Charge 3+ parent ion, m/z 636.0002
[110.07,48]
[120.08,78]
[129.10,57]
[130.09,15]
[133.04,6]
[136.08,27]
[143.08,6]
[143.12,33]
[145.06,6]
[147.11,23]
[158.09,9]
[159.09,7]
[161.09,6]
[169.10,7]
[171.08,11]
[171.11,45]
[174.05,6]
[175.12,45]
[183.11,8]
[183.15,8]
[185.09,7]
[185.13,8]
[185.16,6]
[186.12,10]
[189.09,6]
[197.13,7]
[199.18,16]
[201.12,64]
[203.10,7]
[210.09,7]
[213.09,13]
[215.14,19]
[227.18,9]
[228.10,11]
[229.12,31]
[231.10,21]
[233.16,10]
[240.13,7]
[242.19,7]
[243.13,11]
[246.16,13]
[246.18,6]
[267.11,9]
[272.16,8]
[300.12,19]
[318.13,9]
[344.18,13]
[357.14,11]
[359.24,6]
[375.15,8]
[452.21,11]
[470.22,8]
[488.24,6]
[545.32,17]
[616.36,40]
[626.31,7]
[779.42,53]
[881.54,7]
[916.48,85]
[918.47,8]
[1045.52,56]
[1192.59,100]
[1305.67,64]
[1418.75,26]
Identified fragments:
175.12 y1 +R
246.16 y2 +A
359.24 y3 +I
545.32 y4 +W
616.36 y5 +A
779.42 y6 +Y
916.48 y7 +H
1045.52 y8 +E
1192.59 y9 +F
1305.67 y10 +L
1418.75 y11 +L
171.11 b2 +IG
488.24 b5 +STE
158.09 y1-NH3
240.13 b3-H2O
470.22 b5-H2O
143.12 a2
145.06 internal-GS
161.09 internal-ST-CO
171.08 internal-ST-H2O
185.13 internal-IA
189.09 internal-ST
199.18 internal-LL-CO
203.10 internal-TE-CO
213.09 internal-TE-H2O
215.14 internal-EL-CO
227.18 internal-LL
231.10 internal-TE
243.13 internal-EL
267.11 internal-EH
300.12 internal-STE-H2O
318.13 internal-STE
344.18 internal-TEL
375.15 internal-GSTE
110.07 immonium H
120.08 immonium F
136.08 immonium Y
159.09 immonium W
Top candidate: IGSTELLFEHYAWIAR - confident, 99%
Modifications: none; Calculated mass: 1904.9785 Da; Mass error: +0.2 ppm; Cleavages seen: 12 of 15; Precursor neutral mass: 1904.979 Da; Residues the ladder does not order: I1-G2, S3-E5

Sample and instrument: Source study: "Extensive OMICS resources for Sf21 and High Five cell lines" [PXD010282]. Species in the dataset: Spodoptera frugiperda and Trichoplusia ni. Recorded for this sample: strain: Sf21; material: cells; extract: tryptic peptides, high pH reversed-phase prefractionated; method: MaxQuant Andromeda peak list, HCD FTMS. Peptides were produced with trypsin as the protease. Where isotope peaks gave a fragment's charge, it was converted to its singly charged m/z.